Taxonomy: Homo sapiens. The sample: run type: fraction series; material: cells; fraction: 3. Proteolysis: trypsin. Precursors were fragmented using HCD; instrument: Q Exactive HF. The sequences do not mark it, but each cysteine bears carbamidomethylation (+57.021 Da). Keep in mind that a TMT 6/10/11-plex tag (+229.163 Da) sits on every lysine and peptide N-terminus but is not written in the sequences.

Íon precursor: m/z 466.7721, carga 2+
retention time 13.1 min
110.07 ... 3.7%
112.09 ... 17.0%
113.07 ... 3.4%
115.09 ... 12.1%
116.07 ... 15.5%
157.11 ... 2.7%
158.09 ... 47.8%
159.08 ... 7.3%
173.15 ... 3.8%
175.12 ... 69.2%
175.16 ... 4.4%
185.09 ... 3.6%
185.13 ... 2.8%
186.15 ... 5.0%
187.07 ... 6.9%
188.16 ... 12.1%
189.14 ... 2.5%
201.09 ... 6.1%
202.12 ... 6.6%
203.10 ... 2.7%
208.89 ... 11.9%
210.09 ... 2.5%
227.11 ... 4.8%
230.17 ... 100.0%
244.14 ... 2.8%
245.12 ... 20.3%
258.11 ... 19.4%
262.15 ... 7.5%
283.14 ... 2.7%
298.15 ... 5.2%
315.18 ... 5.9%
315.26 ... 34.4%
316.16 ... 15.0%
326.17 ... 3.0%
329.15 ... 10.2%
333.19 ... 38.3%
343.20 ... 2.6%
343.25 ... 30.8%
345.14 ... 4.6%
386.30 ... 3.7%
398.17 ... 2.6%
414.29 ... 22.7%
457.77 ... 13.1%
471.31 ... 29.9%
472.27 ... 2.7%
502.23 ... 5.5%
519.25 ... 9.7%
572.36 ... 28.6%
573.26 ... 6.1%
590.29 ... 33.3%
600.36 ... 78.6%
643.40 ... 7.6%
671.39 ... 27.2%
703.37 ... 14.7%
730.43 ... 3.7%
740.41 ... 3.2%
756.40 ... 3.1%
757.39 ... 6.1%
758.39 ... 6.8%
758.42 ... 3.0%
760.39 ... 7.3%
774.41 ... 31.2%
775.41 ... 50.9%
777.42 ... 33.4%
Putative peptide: IAGEASR (firm)
Elemental formula: C36[13C]4H70N11[15N]O13
Theoretical neutral mass: 931.5290 Da
Mass error: +0.7 ppm
Bonds covered: 6 of 6
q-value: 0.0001
Observed mass: 931.530 Da
Residues the ladder does not order: none
Annotation: cleaved tag 230.17, b4 600.36, y1 175.12, y1-NH3 158.09, y3 333.19, a1 315.26, y6 590.29, b1 343.25, b3 471.31, a4 572.36, b5 671.39, b2 414.29, y2-NH3 245.12, AGE internal 258.11, imm. R-NH3 112.09, y3-NH3 316.16, parent-H2O 2+ 457.77, AGEA internal 329.15, y5 519.25, a5 643.40, y2 262.15, AS internal 159.08, GE internal 187.07, EA internal 201.09, y6-NH3 573.26, y3-H2O 315.18, y5-NH3 502.23, GEAS internal 345.14, a6 730.43, a2 386.30, b6-H2O 740.41, b6 758.42, y2-H2O 244.14, y1-H2O 157.11